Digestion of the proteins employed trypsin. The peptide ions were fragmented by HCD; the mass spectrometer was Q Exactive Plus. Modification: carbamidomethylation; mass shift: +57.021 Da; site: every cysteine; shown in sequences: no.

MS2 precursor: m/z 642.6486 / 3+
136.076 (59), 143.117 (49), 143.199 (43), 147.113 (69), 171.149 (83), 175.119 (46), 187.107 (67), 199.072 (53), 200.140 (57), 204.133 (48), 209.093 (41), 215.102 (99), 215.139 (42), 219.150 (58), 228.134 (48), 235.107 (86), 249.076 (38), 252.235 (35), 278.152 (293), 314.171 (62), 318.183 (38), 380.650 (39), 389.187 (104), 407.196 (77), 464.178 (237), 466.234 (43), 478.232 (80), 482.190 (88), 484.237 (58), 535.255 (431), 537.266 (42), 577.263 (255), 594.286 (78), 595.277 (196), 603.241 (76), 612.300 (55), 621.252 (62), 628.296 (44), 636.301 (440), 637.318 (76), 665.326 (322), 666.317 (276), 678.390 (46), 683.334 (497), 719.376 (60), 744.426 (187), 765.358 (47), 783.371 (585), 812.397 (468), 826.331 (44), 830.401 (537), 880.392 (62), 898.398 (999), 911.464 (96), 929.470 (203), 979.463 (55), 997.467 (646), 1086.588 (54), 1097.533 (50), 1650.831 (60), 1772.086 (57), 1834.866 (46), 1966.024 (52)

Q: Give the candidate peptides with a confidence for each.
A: QPDGTIAFVVDFTGAEMK (99%)

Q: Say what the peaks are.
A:
- y1, 147.11
- int. VD-CO, 187.11
- b2-NH3, 209.09
- int. VD, 215.10
- int. TI, 215.14
- y2, 278.15
- int. VVD, 314.17
- int. AFV, 318.18
- y3-H2O, 389.19
- y3, 407.20
- y4, 478.23
- b5-NH3, 482.19
- int. PDGTI, 484.24
- y5, 535.26
- b6-H2O, 594.29
- b6-NH3, 595.28
- b6, 612.30
- y6, 636.30
- b7-H2O, 665.33
- b7, 683.33
- y7-H2O, 765.36
- y7, 783.37
- b8-H2O, 812.40
- b8, 830.40
- y8-H2O, 880.39
- y8, 898.40
- b9-H2O, 911.46
- b9, 929.47
- y9-H2O, 979.46
- y9, 997.47

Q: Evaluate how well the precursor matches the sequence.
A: Calculated m/z 642.6486 implies an error of 0.0 ppm.